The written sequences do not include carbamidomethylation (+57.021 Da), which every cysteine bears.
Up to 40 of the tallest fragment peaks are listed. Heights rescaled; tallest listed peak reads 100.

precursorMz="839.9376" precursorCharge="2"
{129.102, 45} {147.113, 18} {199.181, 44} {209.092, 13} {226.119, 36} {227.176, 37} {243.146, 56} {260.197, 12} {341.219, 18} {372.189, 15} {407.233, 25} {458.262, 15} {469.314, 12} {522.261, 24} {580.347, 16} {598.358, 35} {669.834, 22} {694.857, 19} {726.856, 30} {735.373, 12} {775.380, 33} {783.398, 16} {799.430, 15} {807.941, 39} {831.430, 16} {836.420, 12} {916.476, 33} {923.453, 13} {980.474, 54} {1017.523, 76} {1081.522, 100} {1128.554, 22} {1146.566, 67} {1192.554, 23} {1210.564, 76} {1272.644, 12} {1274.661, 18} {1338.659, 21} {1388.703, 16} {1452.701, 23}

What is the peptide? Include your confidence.
ILNKETGSTNVDM(+15.99)LK - high

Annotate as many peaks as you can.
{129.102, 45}[y1-H2O] {147.113, 18}[y1] {199.181, 44}[a2] {209.092, 13}[?] {226.119, 36}[?] {227.176, 37}[b2] {243.146, 56}[internal-NK] {260.197, 12}[y2] {341.219, 18}[b3] {372.189, 15}[internal-NKE] {407.233, 25}[y3] {458.262, 15}[y4-CH4SO] {469.314, 12}[b4] {522.261, 24}[y4] {580.347, 16}[b5-H2O] {598.358, 35}[b5] {669.834, 22}[y12 2+] {694.857, 19}[y13-CH4SO 2+] {726.856, 30}[y13 2+] {735.373, 12}[y6] {775.380, 33}[?] {783.398, 16}[y14 2+] {799.430, 15}[?] {807.941, 39}[prec-CH4SO 2+] {831.430, 16}[prec-NH3 2+] {836.420, 12}[y7] {916.476, 33}[y9-CH4SO] {923.453, 13}[y8] {980.474, 54}[y9] {1017.523, 76}[y10-CH4SO] {1081.522, 100}[y10] {1128.554, 22}[?] {1146.566, 67}[y11-CH4SO] {1192.554, 23}[y11-H2O] {1210.564, 76}[y11] {1272.644, 12}[b12] {1274.661, 18}[y12-CH4SO] {1338.659, 21}[y12] {1388.703, 16}[y13-CH4SO] {1452.701, 23}[y13]

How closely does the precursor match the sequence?
The error is -0.1 ppm, given a calculated m/z of 839.9376.